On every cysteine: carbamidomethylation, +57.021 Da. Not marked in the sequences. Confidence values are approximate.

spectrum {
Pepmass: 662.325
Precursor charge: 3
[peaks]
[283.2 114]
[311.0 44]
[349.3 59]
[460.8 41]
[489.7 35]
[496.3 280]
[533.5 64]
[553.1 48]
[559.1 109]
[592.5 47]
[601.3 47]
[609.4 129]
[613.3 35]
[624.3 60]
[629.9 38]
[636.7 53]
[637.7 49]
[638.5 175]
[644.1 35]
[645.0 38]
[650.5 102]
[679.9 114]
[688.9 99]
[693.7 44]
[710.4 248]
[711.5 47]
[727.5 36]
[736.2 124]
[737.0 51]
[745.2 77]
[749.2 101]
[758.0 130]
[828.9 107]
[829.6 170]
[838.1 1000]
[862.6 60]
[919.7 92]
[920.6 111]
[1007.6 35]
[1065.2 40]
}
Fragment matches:
y3: 349.3
y4: 496.3
y5: 609.4
y6: 710.4
y8: 920.6
y8^2+: 460.8
y9: 1007.6
y11^2+: 601.3
y14^2+: 758.0
y15^2+: 838.1
y15^3+: 559.1
y16^2+: 919.7
b8^2+: 489.7
b9^2+: 533.5
b11^2+: 638.5
b12^2+: 688.9
b15^2+: 862.6
y14-H2O^2+: 749.2
b12-H2O^2+: 679.9
a2: 283.2
y6 M+1: 711.5
Call: FYCQNAGHSPITIFSSR (confidence 99%)
Mods: only the fixed ones; Molecular formula: C88H129N25O26S; Explained intensity: 72%; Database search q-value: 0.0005; Neutral mass: 1983.953 Da

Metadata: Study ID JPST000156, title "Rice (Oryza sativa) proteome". The sample was obtained from Oryza sativa. Recorded for this sample: material: undifferentiated cultured cells; extract: tryptic digest; fraction: IEF fraction 5. The protease here was trypsin. The experiment used LTQ Orbitrap as its mass spectrometer. Fragment m/z values are accurate only to about 0.5.